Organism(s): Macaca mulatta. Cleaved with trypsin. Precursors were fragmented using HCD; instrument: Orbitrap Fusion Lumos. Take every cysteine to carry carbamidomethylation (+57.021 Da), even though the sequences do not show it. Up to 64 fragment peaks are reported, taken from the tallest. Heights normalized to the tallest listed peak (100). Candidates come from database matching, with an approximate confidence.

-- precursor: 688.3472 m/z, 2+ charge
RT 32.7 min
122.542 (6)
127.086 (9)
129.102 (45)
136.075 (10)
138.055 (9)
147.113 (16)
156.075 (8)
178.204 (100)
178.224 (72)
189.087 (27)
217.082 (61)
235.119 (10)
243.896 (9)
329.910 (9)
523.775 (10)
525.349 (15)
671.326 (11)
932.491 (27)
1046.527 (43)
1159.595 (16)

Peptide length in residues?
It contains 11 residues.

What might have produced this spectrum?
1) SEINYEDHKLK (confident)

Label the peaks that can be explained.
147.11 y(1)
525.35 y(4)
932.49 y(7)
1046.53 y(8)
523.78 y(8)++
1159.60 y(9)
217.08 b(2)
129.10 y(1)-H2O
189.09 a(2)
136.08 immonium Y